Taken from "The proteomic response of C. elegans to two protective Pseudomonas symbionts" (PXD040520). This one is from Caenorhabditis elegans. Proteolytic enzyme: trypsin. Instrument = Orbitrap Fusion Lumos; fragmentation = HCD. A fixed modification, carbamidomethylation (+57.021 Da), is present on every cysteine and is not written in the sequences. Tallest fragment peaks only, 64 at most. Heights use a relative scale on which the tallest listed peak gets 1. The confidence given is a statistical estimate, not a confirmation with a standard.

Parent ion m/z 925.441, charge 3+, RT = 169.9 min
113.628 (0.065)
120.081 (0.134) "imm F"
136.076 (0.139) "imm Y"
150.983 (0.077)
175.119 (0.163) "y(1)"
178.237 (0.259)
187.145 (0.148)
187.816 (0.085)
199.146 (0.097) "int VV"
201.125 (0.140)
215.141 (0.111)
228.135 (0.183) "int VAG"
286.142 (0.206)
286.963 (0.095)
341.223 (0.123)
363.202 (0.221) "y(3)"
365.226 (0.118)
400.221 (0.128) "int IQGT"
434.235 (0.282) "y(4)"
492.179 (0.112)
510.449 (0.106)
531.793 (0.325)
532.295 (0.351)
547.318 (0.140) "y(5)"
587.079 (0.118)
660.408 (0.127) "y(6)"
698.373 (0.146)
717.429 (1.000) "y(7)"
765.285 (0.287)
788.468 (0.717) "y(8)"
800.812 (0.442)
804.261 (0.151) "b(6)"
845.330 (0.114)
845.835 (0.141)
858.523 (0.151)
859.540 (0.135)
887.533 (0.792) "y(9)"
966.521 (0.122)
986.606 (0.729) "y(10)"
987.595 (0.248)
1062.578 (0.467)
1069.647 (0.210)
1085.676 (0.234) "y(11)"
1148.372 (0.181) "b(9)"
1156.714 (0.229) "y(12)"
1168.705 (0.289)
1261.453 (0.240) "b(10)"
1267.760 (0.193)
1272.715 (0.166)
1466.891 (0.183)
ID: GEYCM(ox)FNDDIQGTAAVVVAGLLASTR [99%]
Modifications: oxidation on M5; Calculated monoisotopic mass: 2773.3051 Da; Share of listed intensity explained: 51%; Protein: Malic enzyme (men-1, Q9U296); Residues: 299-324; Stretches of unproven order: G1-F6, N7-D9, Q11-A14, S24-T25